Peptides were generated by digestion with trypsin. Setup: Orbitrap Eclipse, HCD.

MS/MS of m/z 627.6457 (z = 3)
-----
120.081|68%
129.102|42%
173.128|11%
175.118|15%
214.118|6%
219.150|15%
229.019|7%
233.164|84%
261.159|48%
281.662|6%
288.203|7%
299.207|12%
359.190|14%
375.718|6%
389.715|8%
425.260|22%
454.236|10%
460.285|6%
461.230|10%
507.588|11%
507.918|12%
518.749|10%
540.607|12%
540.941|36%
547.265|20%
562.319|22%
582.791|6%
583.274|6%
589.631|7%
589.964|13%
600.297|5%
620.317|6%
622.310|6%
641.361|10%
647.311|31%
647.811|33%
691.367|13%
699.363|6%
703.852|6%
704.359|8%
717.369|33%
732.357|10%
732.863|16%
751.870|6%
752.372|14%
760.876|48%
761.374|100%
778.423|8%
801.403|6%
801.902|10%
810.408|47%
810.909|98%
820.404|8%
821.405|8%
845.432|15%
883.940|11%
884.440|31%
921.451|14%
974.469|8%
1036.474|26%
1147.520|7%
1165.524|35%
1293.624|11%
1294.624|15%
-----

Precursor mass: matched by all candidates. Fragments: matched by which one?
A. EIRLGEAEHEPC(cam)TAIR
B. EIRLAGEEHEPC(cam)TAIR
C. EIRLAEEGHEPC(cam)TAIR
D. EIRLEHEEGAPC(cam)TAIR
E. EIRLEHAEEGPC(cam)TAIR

Selected: D, EIRLEHEEGAPC(cam)TAIR.

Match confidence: 99%
Interpreted peaks: {"y1": 175.118, "y2": 288.203, "y6++": 359.190, "b6++": 389.715, "b7++": 454.236, "y4": 460.285, "b8++": 518.749, "b9++": 547.265, "b10++": 582.791, "y5": 620.317, "b11-H2O++": 622.310, "b5": 641.361, "y6-H2O": 699.363, "y6": 717.369, "y13-H2O++": 732.863, "b6": 778.423, "y14-H2O++": 810.909, "y8": 845.432, "y9": 974.469, "b10-NH3": 1147.520}
Probably mixed in: IFVGGIKEDTEEHHLR, charge 3, m/z 627.33; its peaks: b2 261.159, y3 425.260, y4 562.319, y5 691.367, y6 820.404, y7 921.451, y8 1036.474, y9 1165.524, y10 1293.624